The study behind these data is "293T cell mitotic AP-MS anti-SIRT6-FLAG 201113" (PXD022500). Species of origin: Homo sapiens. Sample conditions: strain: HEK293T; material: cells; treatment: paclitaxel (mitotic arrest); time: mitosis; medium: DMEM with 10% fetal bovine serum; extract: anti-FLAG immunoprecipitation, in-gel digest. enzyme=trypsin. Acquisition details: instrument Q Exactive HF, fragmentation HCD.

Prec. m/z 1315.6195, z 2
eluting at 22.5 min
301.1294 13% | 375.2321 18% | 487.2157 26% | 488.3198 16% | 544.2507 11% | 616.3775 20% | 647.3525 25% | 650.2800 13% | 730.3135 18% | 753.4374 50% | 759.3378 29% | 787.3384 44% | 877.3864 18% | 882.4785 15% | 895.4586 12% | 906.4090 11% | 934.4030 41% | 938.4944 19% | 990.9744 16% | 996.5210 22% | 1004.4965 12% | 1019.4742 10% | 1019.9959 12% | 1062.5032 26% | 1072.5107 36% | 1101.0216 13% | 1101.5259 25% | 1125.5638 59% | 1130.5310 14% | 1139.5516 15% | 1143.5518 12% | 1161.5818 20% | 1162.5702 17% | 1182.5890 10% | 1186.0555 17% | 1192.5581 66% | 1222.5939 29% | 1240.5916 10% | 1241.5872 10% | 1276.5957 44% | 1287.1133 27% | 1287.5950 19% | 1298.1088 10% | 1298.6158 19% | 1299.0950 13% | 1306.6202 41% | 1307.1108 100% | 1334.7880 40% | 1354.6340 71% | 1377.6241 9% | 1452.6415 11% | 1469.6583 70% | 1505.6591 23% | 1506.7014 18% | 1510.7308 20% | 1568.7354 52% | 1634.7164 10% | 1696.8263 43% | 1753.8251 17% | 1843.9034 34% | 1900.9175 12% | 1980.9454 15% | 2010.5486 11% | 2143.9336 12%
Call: [Carbamidomethyl]-ADKDYHFKVDNDENEHQLSLR - doubtful, 30%; else ADK[Carbamidomethyl]DYHFKVDNDENEHQLSLR - doubtful, 25%; else ADKD[Carbamidomethyl]YHFKVDNDENEHQLSLR - doubtful, 10%
Localization is not certain.
Neutral mass: 2629.224 Da
Annotated peaks, taking the likeliest candidate:
301.1294 13% internal YH | 375.2321 18% y3 | 487.2157 26% b4 | 488.3198 16% y4 | 544.2507 11% internal KDYH | 616.3775 20% y5 | 647.3525 25% ? | 650.2800 13% b5 | 730.3135 18% ? | 753.4374 50% y6 | 759.3378 29% a6 | 787.3384 44% b6 | 877.3864 18% ? | 882.4785 15% y7 | 895.4586 12% ? | 906.4090 11% a7 | 934.4030 41% b7 | 938.4944 19% ? | 990.9744 16% y16^2 | 996.5210 22% y8 | 1004.4965 12% ? | 1019.4742 10% ? | 1019.9959 12% ? | 1062.5032 26% b8 | 1072.5107 36% y17^2 | 1101.0216 13% ? | 1101.5259 25% ? | 1125.5638 59% y9 | 1130.5310 14% ? | 1139.5516 15% ? | 1143.5518 12% b9-H2O | 1161.5818 20% b9 | 1162.5702 17% ? | 1182.5890 10% ? | 1186.0555 17% ? | 1192.5581 66% ? | 1222.5939 29% y10-H2O | 1240.5916 10% y10 | 1241.5872 10% y10 M+1 | 1276.5957 44% b10 | 1287.1133 27% ? | 1287.5950 19% ? | 1298.1088 10% ? | 1298.6158 19% ? | 1299.0950 13% ? | 1306.6202 41% prec-H2O^2 | 1307.1108 100% prec-NH3^2 | 1334.7880 40% ? | 1354.6340 71% y11 | 1377.6241 9% ? | 1452.6415 11% y12-NH3 | 1469.6583 70% y12 | 1505.6591 23% b12 | 1506.7014 18% ? | 1510.7308 20% ? | 1568.7354 52% y13 | 1634.7164 10% b13 | 1696.8263 43% y14 | 1753.8251 17% ? | 1843.9034 34% y15 | 1900.9175 12% ? | 1980.9454 15% y16 | 2010.5486 11% ? | 2143.9336 12% ?